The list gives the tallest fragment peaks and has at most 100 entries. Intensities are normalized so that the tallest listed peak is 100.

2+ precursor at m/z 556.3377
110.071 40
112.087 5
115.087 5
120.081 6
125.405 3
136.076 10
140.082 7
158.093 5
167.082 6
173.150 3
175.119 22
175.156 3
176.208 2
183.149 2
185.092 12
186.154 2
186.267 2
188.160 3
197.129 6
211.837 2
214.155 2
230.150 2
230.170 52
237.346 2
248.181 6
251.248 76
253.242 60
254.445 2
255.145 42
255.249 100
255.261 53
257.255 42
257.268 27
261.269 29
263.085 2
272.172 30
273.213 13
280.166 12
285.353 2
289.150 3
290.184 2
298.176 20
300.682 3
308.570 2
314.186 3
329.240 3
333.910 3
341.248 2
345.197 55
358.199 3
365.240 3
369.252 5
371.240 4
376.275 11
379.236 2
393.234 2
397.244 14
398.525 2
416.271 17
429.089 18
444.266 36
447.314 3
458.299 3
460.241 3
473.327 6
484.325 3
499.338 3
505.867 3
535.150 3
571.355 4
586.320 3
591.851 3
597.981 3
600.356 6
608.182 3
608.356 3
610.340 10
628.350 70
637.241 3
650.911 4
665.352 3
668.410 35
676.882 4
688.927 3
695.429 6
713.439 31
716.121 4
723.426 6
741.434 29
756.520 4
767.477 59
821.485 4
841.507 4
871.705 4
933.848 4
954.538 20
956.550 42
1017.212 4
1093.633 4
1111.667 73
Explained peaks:
1111.667,precursor
628.350,b4
767.477,y7
345.197,b1
230.170,whole tag
255.145,y2-NH3
444.266,b2
668.410,y6
713.439,a5
272.172,y2
741.434,b5
175.119,y1
298.176,int(PSI)
416.271,a2
397.244,int(VPSI)
280.166,int(PSI-H2O)
610.340,b4-H2O
723.426,b5-H2O
600.356,a4
158.093,y1-NH3
112.087,immonium R-NH3
571.355,y5
371.240,y3
484.325,y4
Call: (+229.16)-DVPSIVPR (firm)
Elemental formula: C47[13C]4H87N12[15N]O14 | Monoisotopic mass: 1110.6600 Da | Precursor mass error: +0.8 ppm | Backbone bonds with an ion: 7 of 7 | Order not fixed by the main ion series: none

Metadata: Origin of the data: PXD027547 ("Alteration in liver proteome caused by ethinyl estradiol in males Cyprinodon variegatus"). The sample derives from Cyprinodon variegatus. Recorded for this sample: run type: fraction series; material: liver; sex: male; TMT mix: 5 ethinyl estradiol 100 ng/L pools and 5 solvent control (DMSO) pools; time: 7 days exposure. For digestion, trypsin was used. Source instrument: LTQ Orbitrap Elite.